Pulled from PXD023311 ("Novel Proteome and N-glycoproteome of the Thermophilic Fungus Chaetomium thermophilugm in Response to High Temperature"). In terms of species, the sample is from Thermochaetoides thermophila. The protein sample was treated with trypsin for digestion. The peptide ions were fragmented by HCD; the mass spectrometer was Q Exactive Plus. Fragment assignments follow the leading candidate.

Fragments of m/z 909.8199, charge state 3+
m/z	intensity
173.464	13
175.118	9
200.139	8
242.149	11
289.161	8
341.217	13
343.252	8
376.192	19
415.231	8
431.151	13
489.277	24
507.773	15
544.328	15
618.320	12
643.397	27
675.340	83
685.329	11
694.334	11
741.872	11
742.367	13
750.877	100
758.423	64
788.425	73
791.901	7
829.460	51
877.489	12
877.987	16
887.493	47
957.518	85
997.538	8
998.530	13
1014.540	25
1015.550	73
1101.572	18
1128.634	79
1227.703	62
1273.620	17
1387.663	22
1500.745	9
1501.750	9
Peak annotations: [(175.118, "y1"), (289.161, "y2"), (376.192, "y3"), (489.277, "y4"), (618.320, "y5"), (675.340, "y6"), (788.425, "y7"), (887.493, "y8"), (1015.550, "y9"), (1128.634, "y10"), (1227.703, "y11"), (343.252, "b1"), (544.328, "b3"), (643.397, "b4"), (758.423, "b5"), (829.460, "b6"), (957.518, "b7"), (1014.540, "b8"), (1101.572, "b9"), (1273.620, "b11"), (1387.663, "b12"), (1500.745, "b13"), (997.538, "y9-H2O"), (998.530, "y9-NH3"), (242.149, "int IQ"), (341.217, "int VIQ"), (1501.750, "b13 M+1")]
Likeliest peptide: [+229.1629]-ISNVDAQGSGDNIVIQVIGEISNR
Chance of being right: 0.99
Runners-up: -
Formula: C112[13C]4H196N33[15N]O41; Calculated mass: 2726.4402 Da; Backbone bonds with an ion: 21 of 23; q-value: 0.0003; Organism: Chaetomium thermophilum; Precursor neutral mass: 2726.438 Da; Residues whose order the peaks leave open: S2-N3, G10-D11